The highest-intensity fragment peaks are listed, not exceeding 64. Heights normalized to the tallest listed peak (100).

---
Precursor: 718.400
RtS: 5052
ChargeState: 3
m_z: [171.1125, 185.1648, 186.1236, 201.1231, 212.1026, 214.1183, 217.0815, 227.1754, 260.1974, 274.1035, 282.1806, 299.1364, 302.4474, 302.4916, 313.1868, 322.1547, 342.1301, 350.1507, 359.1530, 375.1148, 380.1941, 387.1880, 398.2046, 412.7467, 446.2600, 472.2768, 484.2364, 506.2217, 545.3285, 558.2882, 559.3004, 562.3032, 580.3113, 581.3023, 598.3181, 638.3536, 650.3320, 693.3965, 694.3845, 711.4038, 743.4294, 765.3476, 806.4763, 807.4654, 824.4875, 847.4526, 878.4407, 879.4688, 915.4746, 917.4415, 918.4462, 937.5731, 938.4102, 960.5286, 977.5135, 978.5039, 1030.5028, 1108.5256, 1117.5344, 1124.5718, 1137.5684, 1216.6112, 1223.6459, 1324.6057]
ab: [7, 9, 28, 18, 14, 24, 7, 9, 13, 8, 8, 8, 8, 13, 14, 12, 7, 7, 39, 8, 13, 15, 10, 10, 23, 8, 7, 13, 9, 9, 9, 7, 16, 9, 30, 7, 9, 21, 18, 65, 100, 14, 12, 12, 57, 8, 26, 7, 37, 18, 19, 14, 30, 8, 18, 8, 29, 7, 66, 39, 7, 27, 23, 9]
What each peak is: 201.1231 int SL; 212.1026 b(2); 227.1754 int LI; 260.1974 y(2); 299.1364 b(3); 359.1530 int VSDG; 375.1148 int SDGD; 380.1941 b(4)-H2O; 387.1880 int TVGE; 398.2046 b(4); 446.2600 y(4); 484.2364 int PTVGE; 545.3285 y(5); 580.3113 b(6)-H2O; 598.3181 b(6); 693.3965 b(7)-H2O; 694.3845 b(7)-NH3; 711.4038 b(7); 743.4294 y(7); 806.4763 b(8)-H2O; 807.4654 b(8)-NH3; 824.4875 b(8); 915.4746 y(9); 937.5731 b(9); 1030.5028 y(10); 1117.5344 y(11); 1216.6112 y(12)
Rank 1: PNSVSLIILVSDGDPTVGELK
Match probability: 0.90
Modifications: none; Formula: C95H161N23O33; Calculated monoisotopic mass: 2152.1627 Da; Cleavages seen: 14 of 20; Source protein: Inter-alpha-trypsin inhibitor heavy chain H2 (ITIH2, P19823); Residues: 410-430; Taxon: Homo sapiens; Precursor neutral mass: 2152.178 Da

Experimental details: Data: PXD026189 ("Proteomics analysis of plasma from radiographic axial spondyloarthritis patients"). organism=Homo sapiens. Conditions of this sample: material: depleted plasma; time: baseline; treatment: none (pre-treatment); clinical group: axial spondyloarthritis, non-responder. The enzyme used for digestion was trypsin. The experiment used Q Exactive HF as its mass spectrometer.